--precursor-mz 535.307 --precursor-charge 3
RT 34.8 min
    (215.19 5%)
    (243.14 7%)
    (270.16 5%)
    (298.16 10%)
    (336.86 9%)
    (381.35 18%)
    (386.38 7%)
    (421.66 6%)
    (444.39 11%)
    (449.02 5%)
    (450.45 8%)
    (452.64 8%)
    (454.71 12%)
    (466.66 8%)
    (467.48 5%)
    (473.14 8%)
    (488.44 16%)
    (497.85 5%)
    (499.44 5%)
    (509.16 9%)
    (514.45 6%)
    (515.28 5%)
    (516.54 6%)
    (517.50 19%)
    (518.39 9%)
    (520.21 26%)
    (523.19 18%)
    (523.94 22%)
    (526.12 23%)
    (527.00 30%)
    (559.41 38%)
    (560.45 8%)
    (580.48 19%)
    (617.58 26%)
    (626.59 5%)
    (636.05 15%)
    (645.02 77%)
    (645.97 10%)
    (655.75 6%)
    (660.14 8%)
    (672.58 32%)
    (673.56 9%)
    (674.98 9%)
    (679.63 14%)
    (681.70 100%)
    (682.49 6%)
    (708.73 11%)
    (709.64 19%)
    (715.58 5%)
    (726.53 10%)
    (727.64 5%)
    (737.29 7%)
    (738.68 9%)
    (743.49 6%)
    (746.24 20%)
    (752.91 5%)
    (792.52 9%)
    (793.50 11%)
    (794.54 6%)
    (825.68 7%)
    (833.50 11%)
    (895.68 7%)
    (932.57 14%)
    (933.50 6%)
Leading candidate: LEKEGFEVLAVNKK
Estimated probability: 99%
PTMs: none
Cleavages seen: 7 of 13
Stretches of unproven order: E4-E7, V11-K14
Marked peaks: 215.19: a2, 243.14: b2, 336.86: y6++, 386.38: y7++, 488.44: y4, 514.45: b9-H2O++, 559.41: y5, 560.45: y5 iso1, 617.58: y11++, 672.58: y6, 673.56: y6 iso1, 681.70: y12++, 746.24: y13++, 833.50: b7, 932.57: b8, 933.50: b8 iso1

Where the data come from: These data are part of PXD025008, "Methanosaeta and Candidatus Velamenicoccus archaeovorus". The sample: run type: fraction series; organism: Methanosaeta and Candidatus Velamenicoccus archaeovorus (enrichment culture); material: cells; medium: methanogenic medium with limonene as carbon source; extract: 10 000 S pellet (10kS cells); fraction: gel slice 10. Proteolysis: trypsin. Mass spectrometer LTQ Orbitrap Velos, fragmentation CID. Fragment tolerance: 0.5 m/z.